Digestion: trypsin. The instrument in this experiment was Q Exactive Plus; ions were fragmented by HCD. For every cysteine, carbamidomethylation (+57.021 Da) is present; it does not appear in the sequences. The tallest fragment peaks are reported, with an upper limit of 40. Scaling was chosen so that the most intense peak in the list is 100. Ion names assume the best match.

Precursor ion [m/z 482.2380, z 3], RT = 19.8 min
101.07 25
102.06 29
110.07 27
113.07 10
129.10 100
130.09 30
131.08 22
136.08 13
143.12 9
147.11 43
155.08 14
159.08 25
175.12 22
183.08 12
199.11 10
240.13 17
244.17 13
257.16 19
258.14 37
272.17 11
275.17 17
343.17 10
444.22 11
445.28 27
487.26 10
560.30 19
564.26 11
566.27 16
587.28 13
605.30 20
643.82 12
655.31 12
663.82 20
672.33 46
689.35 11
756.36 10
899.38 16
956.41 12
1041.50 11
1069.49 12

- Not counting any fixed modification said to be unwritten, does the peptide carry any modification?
  Yes. Reportable: deamidation on N9.

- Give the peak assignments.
  - y1-H2O, 129.10
- y12^2, 672.33
- y1, 147.11
- y2-NH3, 258.14
- y1-NH3, 130.09
- immonium E, 102.06
- y4, 445.28
- immonium Q, 101.07
- b2, 159.08
- a2, 131.08
- y12-NH3^2, 663.82
- y5, 560.30
- y2-H2O, 257.16
- y2, 275.17
- y11^2, 643.82
- y6, 689.35
- b4, 444.22
- b7, 756.36
- internal GER, 343.17

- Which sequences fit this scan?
  1. TGERPSQEN[+0.9840]GIQK (0.99)

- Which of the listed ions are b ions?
  b2, b4 and b7.

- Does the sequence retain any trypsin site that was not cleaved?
  Missed sites: 0.

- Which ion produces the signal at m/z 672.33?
  The identity of the m/z 672.33 peak is y12^2: the last 12 residues (GERPSQENGIQK), charge 2+.